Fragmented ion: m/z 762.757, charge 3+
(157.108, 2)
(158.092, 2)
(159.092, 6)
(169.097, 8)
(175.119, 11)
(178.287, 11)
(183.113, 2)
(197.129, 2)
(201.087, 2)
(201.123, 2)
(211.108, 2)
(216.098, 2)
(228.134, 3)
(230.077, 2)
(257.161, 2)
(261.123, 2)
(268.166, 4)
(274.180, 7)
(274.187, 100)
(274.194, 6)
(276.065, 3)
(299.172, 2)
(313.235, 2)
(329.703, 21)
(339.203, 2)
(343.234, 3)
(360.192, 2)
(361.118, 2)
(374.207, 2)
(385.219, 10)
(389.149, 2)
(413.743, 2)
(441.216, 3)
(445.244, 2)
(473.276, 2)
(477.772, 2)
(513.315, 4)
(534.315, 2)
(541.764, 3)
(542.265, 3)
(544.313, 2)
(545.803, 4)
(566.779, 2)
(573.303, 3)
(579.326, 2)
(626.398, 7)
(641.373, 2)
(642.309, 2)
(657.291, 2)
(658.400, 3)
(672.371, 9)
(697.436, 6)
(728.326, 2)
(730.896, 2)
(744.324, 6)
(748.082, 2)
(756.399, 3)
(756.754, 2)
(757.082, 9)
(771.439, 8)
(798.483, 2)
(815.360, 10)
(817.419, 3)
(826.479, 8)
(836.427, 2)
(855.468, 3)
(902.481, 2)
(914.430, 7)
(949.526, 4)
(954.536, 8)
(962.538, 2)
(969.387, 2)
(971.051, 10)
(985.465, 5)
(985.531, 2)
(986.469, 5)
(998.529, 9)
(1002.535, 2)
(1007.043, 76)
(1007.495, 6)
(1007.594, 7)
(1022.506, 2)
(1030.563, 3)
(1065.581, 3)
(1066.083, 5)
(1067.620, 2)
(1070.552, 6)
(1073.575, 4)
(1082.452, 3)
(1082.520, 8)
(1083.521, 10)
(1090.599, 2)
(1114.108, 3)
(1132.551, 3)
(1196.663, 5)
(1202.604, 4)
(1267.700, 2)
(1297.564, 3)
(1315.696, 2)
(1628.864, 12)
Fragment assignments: 175.12 is y1, 274.19 is y2, 658.40 is y5, 329.70 is y5(2+), 1090.60 is y9, 545.80 is y9(2+), 730.90 is y12(2+), 1065.58 is y19(2+), 513.32 is b5, 257.16 is b5(2+), 626.40 is b6, 697.44 is b7, 826.48 is b8, 413.74 is b8(2+), 954.54 is b9, 477.77 is b9(2+), 1067.62 is b10, 534.32 is b10(2+), 1196.66 is b11, 1267.70 is b12, 1628.86 is b15, 949.53 is b17(2+), 1007.04 is b18(2+), 157.11 is y1-H2O, 158.09 is y1-NH3, 641.37 is y5-NH3, 756.40 is y6-NH3, 855.47 is y7-NH3, 1002.54 is y8-NH3, 1073.58 is y9-NH3, 1315.70 is y11-NH3, 985.53 is y17-H2O(2+), 998.53 is b18-NH3(2+), 798.48 is a8, 756.75 is prec-H2O(3+), 757.08 is prec-NH3(3+), 201.09 is int. AE, 385.22 is int. DLR, 1066.08 is y19(2+)+i
Candidate peptides: {"RAATILAEQLEAFVDLRDVR": "99%"}
Elemental formula: C100H168N30O31
Calculated mass: 2285.2492 Da
Bond coverage: 13 of 19
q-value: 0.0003
From protein: DNA-directed RNA polymerase subunit alpha (rpoA, P0A7Z6)
Neutral mass: 2285.249 Da

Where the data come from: The sample under study is from Escherichia coli. The sample: run type: fraction series; strain: K12; material: affinity pull-down eluate from cell lysate; genotype: SPA-tagged yacL; treatment: anti-FLAG pull-down, bait YacL; extract: sulfo-SDA crosslinked tryptic peptides, peptide size exclusion fraction; fraction: SEC fraction 07. The peptides come from proteins digested with trypsin. Acquired on Orbitrap Fusion Lumos.